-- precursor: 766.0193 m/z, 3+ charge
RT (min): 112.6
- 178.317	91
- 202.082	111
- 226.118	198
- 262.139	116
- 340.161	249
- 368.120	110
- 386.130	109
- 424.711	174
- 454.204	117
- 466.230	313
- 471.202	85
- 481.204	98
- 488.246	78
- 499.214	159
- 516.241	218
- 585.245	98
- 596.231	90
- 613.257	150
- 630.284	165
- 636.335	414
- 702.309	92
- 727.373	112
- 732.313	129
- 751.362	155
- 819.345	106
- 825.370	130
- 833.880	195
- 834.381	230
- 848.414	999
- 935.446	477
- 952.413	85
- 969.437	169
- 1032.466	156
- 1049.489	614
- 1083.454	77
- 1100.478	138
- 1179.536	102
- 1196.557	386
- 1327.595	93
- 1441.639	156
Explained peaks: b3 at 202.08, int. PQ at 226.12, y2 at 262.14, int. NPQ at 340.16, b5-NH3 at 386.13, y8²⁺ at 424.71, int. NPQN at 454.20, y4 at 466.23, int. PQNM at 471.20, a6 at 488.25, b6-NH3 at 499.21, b6 at 516.24, b7-NH3 at 613.26, b7 at 630.28, y6 at 636.34, int. PQNMFN at 732.31, y7 at 751.36, y15-NH3²⁺ at 825.37, y15²⁺ at 833.88, y15²⁺ M+1 at 834.38, y8 at 848.41, y9 at 935.45, b10-NH3 at 952.41, b10 at 969.44, y10-NH3 at 1032.47, y10 at 1049.49, b11-NH3 at 1083.45, b11 at 1100.48, y11-NH3 at 1179.54, y11 at 1196.56, y12 at 1327.60, y13 at 1441.64
Putative peptide: GGSSNINPQNMFNSPDGLGFDK - high, 99%
Elemental formula: C97H146N28O35S
Error: +5.9 ppm
Bond coverage: 13 of 21

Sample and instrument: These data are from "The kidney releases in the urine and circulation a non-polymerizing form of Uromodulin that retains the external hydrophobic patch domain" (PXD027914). Conditions of this sample: organism: Homo sapiens; method: Orbitrap Fusion Lumos, trypsin digest, EThcD. Digest: trypsin. Fragmentation by HCD.